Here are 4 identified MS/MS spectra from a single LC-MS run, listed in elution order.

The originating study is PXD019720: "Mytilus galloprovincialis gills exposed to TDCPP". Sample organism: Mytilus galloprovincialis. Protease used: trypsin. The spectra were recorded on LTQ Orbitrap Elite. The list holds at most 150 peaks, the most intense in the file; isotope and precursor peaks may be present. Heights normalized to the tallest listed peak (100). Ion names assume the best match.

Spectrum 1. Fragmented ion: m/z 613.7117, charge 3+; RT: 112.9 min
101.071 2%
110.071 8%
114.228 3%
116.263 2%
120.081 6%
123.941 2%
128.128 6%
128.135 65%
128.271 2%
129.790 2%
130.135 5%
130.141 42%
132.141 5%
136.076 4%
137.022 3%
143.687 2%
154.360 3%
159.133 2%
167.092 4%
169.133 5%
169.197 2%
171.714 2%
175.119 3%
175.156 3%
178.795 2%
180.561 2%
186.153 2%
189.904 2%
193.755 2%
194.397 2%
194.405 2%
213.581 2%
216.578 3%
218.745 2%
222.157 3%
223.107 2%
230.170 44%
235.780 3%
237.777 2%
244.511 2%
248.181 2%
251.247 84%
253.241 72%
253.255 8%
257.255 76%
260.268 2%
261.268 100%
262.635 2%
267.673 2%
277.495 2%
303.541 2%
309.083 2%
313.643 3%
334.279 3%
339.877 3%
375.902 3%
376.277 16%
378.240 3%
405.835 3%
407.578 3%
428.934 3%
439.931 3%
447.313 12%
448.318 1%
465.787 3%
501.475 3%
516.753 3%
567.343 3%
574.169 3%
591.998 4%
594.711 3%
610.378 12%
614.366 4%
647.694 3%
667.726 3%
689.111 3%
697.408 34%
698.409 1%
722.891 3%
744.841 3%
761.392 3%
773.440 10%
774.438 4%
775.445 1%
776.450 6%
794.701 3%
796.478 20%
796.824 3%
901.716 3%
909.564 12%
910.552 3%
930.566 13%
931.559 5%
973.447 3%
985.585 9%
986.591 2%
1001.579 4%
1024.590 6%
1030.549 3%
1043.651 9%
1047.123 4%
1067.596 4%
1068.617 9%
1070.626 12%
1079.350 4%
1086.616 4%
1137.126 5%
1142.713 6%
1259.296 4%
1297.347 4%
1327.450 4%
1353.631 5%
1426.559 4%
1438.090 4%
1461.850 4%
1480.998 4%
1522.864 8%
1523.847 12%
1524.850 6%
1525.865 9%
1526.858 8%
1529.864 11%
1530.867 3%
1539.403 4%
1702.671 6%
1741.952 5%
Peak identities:
reporter 128.128
reporter 128.135
reporter 130.135
reporter 130.141
imm. Y 136.076
whole tag 230.170
y1+ 376.277
y2+ 447.313
y2+ M+1 448.318
b4++ 465.787
y3+ 610.378
y4+ 697.408
y4+ M+1 698.409
y5+ 796.478
y6+ 909.564
b4+ 930.566
y7+ 1024.590
b5+ 1043.651
b6+ 1142.713
Peptide matches:
#1 [TMT6plex]-VK[TMT6plex]EDIVSYAK[TMT6plex]: 99%
Mods: a TMT 6/10/11-plex tag on the N-terminus, a TMT 6/10/11-plex tag on K2 and a TMT 6/10/11-plex tag on K10
Formula: C76[13C]12H146N15[15N]3O23
Calculated monoisotopic mass: 1838.1122 Da
Explained intensity: 30%
Protein: Myosin VII (MGAL_10B076755, A0A8B6H951)
Measured neutral mass: 1838.113 Da
Order not shown by the fragments: V1-E3

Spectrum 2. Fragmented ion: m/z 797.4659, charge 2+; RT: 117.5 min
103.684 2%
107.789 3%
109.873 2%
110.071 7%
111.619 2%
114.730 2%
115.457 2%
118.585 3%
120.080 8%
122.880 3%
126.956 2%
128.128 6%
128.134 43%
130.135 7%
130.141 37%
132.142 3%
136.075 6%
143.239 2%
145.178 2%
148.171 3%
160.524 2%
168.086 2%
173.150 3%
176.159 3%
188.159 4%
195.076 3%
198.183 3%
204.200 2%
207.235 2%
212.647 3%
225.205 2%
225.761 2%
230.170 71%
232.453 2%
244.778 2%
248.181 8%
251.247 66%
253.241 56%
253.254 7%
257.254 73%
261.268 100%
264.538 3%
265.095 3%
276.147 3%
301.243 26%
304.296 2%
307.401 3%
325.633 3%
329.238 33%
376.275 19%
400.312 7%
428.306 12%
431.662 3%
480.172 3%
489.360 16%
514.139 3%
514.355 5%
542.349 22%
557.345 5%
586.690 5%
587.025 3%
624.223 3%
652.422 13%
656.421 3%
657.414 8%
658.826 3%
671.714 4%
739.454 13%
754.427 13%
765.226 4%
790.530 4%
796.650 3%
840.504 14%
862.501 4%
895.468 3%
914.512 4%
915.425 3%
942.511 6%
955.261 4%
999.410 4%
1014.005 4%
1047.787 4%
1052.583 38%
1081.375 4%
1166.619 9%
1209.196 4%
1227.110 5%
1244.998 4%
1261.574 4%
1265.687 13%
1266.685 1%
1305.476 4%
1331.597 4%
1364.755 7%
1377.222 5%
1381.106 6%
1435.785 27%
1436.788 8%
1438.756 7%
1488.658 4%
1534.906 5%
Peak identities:
reporter 128.128
reporter 128.134
reporter 130.135
reporter 130.141
imm. Y 136.075
whole tag 230.170
a1+ 301.243
b1+ 329.238
y1+ 376.275
a2+ 400.312
b2+ 428.306
y2+ 489.360
a3+ 514.355
b3+ 542.349
y3+ 652.422
y4+ 739.454
b5+ 754.427
y5+ 840.504
a7+ 914.512
b7+ 942.511
y7+ 1052.583
y8+ 1166.619
y9+ 1265.687
y9+ M+1 1266.685
Peptide matches:
#1 [TMT6plex]-VVNPDTSYLK[TMT6plex]: 99%
Mods: a TMT 6/10/11-plex tag on the N-terminus and a TMT 6/10/11-plex tag on K10
Formula: C67[13C]8H122N14[15N]2O21
Calculated monoisotopic mass: 1592.9180 Da
Explained intensity: 42%
Protein: 2'-5'-oligoadenylate synthetase 1 domain-containing protein (MGAL_10B077789, A0A8B6CBM1)
Measured neutral mass: 1592.917 Da
Order not shown by the fragments: P4-D5

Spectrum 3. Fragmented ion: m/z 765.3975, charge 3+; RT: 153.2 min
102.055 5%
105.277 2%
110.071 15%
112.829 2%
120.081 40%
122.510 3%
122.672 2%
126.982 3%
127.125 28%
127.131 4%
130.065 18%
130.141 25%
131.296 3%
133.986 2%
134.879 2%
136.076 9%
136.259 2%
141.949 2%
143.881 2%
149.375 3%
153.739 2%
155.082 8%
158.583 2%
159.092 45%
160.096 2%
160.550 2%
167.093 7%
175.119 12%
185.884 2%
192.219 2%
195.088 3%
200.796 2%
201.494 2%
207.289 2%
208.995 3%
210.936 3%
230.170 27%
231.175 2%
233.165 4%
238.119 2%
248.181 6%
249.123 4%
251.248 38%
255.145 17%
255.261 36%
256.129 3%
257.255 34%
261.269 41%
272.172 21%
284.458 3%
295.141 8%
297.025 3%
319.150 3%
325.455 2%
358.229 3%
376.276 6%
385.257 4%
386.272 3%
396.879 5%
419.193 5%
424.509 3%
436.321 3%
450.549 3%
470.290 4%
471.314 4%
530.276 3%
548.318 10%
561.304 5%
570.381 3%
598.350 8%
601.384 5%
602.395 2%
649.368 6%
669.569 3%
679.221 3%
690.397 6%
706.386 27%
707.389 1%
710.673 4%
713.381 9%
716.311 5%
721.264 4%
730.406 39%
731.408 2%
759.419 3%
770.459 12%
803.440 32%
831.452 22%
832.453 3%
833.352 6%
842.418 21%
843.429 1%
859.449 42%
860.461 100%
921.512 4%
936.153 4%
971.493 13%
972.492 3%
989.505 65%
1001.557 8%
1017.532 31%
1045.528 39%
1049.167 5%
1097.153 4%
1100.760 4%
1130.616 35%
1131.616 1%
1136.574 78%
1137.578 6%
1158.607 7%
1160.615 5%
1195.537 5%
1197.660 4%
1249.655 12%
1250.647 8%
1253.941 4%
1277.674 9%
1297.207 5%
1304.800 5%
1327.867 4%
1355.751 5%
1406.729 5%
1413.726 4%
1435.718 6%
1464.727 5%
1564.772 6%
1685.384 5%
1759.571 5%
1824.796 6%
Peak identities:
imm. E 102.055
imm. F 120.081
reporter 127.125
reporter 127.131
reporter 130.141
imm. Y 136.076
internal GP 155.082
imm. W 159.092
imm. W M+1 160.096
y1+ 175.119
whole tag 230.170
whole tag M+1 231.175
internal PGT-H2O 238.119
y2-NH3+ 255.145
internal PGT 256.129
y2+ 272.172
y3+ 385.257
b1+ 386.272
internal PGTY 419.193
b2-NH3+ 470.290
y4+ 548.318
b4-NH3+ 598.350
y5+ 649.368
y6+ 706.386
y6+ M+1 707.389
b5-NH3+ 713.381
b5+ 730.406
b5+ M+1 731.408
y7+ 803.440
a6+ 831.452
a6+ M+1 832.453
b6-NH3+ 842.418
b6-NH3+ M+1 843.429
b6+ 859.449
y8+ 860.461
y9-H2O+ 971.493
y9-H2O+ M+1 972.492
y9+ 989.505
a7+ 1017.532
b7+ 1045.528
a8+ 1130.616
a8+ M+1 1131.616
y10+ 1136.574
y10+ M+1 1137.578
b8+ 1158.607
y11+ 1249.655
y11+ M+1 1250.647
y13+ 1564.772
Peptide matches:
#1 [TMT6plex]-RTAGDEWLFEGPGTYIPR: 99%
Mods: a TMT 6/10/11-plex tag on the N-terminus
Formula: C102[13C]4H157N26[15N]O30
Calculated monoisotopic mass: 2293.1694 Da
Explained intensity: 65%
Measured neutral mass: 2293.171 Da
Order not shown by the fragments: T2-D5

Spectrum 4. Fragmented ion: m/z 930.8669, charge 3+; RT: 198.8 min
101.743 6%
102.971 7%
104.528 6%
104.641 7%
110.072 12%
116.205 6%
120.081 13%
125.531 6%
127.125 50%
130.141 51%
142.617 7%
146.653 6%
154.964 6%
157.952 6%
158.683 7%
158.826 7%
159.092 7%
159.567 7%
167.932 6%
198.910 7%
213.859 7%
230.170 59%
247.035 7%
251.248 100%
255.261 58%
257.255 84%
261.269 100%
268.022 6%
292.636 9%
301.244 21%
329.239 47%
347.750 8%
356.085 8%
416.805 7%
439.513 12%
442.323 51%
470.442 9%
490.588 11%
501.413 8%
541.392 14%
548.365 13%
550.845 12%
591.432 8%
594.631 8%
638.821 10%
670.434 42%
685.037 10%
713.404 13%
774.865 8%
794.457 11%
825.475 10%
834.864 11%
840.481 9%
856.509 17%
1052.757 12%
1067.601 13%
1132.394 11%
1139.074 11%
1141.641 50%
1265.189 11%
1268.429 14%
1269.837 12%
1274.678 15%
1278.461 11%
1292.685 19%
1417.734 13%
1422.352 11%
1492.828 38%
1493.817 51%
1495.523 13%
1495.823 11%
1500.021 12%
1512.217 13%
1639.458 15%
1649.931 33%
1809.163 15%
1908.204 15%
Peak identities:
imm. F 120.081
reporter 127.125
reporter 130.141
imm. W 159.092
whole tag 230.170
a1+ 301.244
b1+ 329.239
b2+ 442.323
b3+ 541.392
y3+ 548.365
b4+ 670.434
internal PK[TMT6plex]EE 713.404
y10++ 825.475
b5+ 856.509
b8+ 1141.641
y10+ 1649.931
Peptide matches:
#1 [TMT6plex]-VIVEWLGDPK[TMT6plex]EELEFTAK[TMT6plex]: 90%
Mods: a TMT 6/10/11-plex tag on the N-terminus, a TMT 6/10/11-plex tag on K10 and a TMT 6/10/11-plex tag on K18
Formula: C122[13C]12H211N24[15N]3O36
Calculated monoisotopic mass: 2789.5824 Da
Explained intensity: 34%
Protein: Protein farnesyltransferase/geranylgeranyltransferase type-1 subunit alpha (MGAL_10B015334, A0A8B6D1H1)
Measured neutral mass: 2789.579 Da
Order not shown by the fragments: L6-D8, P9-F15, T16-K18